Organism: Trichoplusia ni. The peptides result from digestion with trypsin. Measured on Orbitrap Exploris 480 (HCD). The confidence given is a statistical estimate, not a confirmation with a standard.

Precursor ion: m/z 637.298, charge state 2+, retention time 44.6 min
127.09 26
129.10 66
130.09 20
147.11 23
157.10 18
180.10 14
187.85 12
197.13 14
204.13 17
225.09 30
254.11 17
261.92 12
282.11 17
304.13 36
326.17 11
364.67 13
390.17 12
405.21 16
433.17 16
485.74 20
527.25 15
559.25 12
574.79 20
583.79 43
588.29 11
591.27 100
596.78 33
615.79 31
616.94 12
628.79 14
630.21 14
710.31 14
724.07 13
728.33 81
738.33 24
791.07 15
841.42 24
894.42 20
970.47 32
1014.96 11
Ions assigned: 129.10 a1, 130.09 y1-NH3, 147.11 y1, 157.10 b1, 204.13 y2, 304.13 b2, 364.67 y8(2+), 390.17 internal M[+15.9949]EL, 405.21 y5, 433.17 b3, 485.74 y10(2+), 527.25 y11-CH4SO(2+), 559.25 y11(2+), 591.27 y7, 628.79 precursor-NH3(2+), 728.33 y8, 841.42 y9, 970.47 y10
Top hit: [+43.0058]-LM[+15.9949]ELHGEGGSGK
Conf.: 90%
Formula: C51H84N16O20S
Calculated mass: 1272.5769 Da
Explained intensity: 56%
Measured neutral mass: 1272.581 Da
Residues the ladder does not order: G6-E7, G8-S10